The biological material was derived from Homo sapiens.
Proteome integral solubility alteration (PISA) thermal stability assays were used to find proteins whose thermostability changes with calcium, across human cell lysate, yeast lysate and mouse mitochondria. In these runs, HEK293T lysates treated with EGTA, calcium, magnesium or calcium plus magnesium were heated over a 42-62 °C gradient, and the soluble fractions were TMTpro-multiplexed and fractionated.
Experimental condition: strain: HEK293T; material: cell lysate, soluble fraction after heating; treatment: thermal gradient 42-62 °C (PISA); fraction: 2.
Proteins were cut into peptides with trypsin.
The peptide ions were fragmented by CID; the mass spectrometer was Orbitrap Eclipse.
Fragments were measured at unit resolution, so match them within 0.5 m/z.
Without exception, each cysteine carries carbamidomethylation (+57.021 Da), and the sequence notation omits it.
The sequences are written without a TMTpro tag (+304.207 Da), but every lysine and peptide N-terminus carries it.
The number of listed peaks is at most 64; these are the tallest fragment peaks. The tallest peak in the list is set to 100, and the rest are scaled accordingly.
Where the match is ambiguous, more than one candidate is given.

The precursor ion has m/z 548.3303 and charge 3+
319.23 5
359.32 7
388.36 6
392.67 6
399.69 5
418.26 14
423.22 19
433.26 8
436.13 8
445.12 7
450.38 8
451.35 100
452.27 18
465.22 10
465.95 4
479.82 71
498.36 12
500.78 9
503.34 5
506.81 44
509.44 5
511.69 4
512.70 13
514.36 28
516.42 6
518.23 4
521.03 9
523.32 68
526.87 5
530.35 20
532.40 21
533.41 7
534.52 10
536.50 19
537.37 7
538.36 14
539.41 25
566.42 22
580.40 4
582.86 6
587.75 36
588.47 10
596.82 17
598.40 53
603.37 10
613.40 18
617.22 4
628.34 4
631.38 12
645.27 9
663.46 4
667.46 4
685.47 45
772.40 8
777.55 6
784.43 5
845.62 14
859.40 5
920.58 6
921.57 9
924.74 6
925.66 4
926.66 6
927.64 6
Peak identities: y1 at 451.35, b7^2 at 479.82, b8^2 at 523.32, y2 at 598.40, y3 at 685.47, b9-H2O^2 at 587.75, b2-H2O or b8-H2O^2 at 514.36, b2 at 532.40, b6^2 at 423.22, y1 iso1 at 452.27, b9^2 at 596.82, b6 at 845.62, b3 at 603.37, y7^2 at 521.03, b1 at 433.26, b5^2 at 359.32, b2 iso1 at 533.41, y5 at 926.66, y2-H2O at 580.40, y3-H2O at 667.46
Call: QVAGGQLSFK
Chance of being right: 99%
Modified residues: only the fixed ones
Formula: C62[13C]14H125N15[15N]4O20
Calculated mass: 1641.9699 Da
Intensity explained: 57%
Bond coverage: 8 of 9
Source protein: Ran GTPase-activating protein 1 (RANGAP1, P46060)
Protein positions: 17-26
Precursor neutral mass: 1641.969 Da
Order not shown by the fragments: none